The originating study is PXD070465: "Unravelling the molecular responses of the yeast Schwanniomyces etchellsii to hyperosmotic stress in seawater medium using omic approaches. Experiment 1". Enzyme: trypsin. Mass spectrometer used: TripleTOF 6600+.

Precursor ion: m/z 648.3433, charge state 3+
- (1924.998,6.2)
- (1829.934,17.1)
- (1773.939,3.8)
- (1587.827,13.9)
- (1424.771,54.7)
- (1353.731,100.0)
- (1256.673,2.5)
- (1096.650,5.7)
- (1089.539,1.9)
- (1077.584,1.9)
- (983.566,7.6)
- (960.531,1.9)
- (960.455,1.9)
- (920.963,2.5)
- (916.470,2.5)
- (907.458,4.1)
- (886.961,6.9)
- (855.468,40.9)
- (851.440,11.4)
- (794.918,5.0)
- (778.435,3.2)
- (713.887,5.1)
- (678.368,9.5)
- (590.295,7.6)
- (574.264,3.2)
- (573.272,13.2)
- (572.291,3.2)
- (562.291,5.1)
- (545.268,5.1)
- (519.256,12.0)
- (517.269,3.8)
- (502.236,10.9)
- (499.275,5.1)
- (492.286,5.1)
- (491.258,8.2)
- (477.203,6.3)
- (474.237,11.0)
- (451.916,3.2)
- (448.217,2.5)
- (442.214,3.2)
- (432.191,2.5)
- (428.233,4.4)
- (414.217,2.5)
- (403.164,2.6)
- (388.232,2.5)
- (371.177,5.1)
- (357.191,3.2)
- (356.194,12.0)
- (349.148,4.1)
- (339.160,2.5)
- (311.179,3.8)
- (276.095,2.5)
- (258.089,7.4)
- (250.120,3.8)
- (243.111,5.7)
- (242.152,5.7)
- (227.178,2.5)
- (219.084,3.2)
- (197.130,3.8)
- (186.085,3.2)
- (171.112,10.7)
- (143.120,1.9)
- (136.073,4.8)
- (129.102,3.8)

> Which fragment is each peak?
{"y4": 388.232, "y5": 517.269, "y8": 855.468, "y8^2": 428.233, "y9": 983.566, "y9^2": 492.286, "y10": 1096.650, "y11": 1256.673, "y12": 1353.731, "y13": 1424.771, "y14": 1587.827, "y15^2": 851.440, "y16^2": 886.961, "y17": 1829.934, "b2": 171.112, "b3": 242.152, "b4": 356.194, "b5": 519.256, "b6": 590.295, "b9": 960.455, "b13^2": 713.887, "b5-NH3": 502.236, "b6-H2O": 572.291, "b6-NH3": 573.272, "a2": 143.120, "internal-GAN": 243.111, "internal-PC[Carbamidomethyl]": 258.089, "internal-ANY": 349.148, "internal-PC[Carbamidomethyl]I": 371.177, "internal-APC[Carbamidomethyl]I": 442.214, "imm(Y)": 136.073}

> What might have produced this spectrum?
LGANYAPC[Carbamidomethyl]IKPQLEAAAR
Estimated confidence: 99%

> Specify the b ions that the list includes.
b2, b3, b4, b5, b6, b9 and b13.

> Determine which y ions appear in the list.
y4, y5, y8, y9, y10, y11, y12, y13, y14, y15, y16 and y17.